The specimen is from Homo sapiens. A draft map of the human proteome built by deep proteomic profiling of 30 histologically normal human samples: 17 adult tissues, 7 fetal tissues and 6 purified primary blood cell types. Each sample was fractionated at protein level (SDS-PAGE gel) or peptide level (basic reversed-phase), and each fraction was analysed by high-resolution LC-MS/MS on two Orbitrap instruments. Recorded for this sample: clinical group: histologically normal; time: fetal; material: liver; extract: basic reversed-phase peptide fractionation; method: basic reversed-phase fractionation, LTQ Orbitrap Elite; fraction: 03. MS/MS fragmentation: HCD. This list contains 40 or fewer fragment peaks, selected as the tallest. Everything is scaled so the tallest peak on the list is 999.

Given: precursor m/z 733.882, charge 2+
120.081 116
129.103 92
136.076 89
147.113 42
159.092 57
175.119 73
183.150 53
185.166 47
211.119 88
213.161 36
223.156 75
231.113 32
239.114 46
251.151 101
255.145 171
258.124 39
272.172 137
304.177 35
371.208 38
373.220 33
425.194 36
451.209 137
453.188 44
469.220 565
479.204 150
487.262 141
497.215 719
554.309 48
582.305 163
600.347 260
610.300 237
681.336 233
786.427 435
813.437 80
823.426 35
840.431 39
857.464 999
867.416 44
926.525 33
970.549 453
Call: (pyro)-QFTHLAWINTPR
ID confidence: very strong
Modified residues: cyclisation to pyroglutamate on the N-terminus
Formula: C69H99N19O17
Bond coverage: 9 of 11
Neutral mass: 1465.749 Da
Annotated peaks: F immonium (120.081) | W immonium (159.092) | y1 (175.119) | internal TH-CO (211.119) | internal HL-CO (223.156) | a2 (231.113) | internal TH (239.114) | internal HL (251.151) | y2-NH3 (255.145) | internal AW (258.124) | y2 (272.172) | internal LAW (371.208) | y3 (373.220) | a4 (469.220) | b4-H2O (479.204) | y4 (487.262) | b4 (497.215) | y9^2+ (554.309) | a5 (582.305) | y5 (600.347) | b5 (610.300) | b6 (681.336) | y6 (786.427) | y7-NH3 (840.431) | y7 (857.464) | b7 (867.416) | y8 (970.549)